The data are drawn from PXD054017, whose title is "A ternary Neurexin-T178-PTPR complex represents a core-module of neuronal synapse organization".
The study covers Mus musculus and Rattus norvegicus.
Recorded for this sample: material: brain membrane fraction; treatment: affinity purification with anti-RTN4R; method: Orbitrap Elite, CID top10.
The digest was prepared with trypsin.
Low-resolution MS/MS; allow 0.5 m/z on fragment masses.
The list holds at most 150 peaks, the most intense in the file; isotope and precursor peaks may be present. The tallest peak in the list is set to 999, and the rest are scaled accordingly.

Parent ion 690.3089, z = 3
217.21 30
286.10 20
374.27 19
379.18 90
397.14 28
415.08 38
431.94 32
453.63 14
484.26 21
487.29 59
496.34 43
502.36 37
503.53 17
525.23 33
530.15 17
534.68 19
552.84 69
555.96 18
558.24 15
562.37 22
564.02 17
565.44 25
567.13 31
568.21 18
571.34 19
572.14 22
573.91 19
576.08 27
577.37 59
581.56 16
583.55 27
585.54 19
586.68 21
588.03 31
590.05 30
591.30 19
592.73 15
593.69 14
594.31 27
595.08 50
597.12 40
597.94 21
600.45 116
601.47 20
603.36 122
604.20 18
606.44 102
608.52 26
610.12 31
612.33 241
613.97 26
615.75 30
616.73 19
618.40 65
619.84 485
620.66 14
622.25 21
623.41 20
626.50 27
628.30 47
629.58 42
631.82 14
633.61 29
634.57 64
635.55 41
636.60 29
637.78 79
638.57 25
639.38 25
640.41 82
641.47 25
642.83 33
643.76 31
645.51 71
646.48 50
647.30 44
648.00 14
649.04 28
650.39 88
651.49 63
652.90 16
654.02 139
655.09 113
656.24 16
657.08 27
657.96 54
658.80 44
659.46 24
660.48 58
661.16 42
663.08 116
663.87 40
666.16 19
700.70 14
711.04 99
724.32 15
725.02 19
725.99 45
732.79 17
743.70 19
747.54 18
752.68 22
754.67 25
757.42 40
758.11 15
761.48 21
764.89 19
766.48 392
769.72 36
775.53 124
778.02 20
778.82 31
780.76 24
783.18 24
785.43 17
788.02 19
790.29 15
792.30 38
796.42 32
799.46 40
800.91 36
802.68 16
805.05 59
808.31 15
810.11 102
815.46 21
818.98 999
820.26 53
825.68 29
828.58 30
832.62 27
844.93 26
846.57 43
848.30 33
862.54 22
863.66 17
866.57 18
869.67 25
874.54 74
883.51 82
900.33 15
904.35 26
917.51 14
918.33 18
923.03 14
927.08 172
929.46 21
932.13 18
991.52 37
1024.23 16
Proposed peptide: ESSEST(fo)NTTIEDEDTKVR (0.60); or ESSES(fo)TNTTIEDEDTKVR (0.25); or something else (0.15)
Too few site-determining ions to place the modification firmly.
Measured neutral mass: 2067.905 Da
Ions assigned (best match):
600.45: y5-H2O
601.47: y5-H2O 13C
603.36: y10++
654.02: y11++
711.04: y12++
766.48: y13-H2O++
775.53: y13++
810.11: y14-H2O++
818.98: y14++
883.51: y15++
927.08: y16++
991.52: y8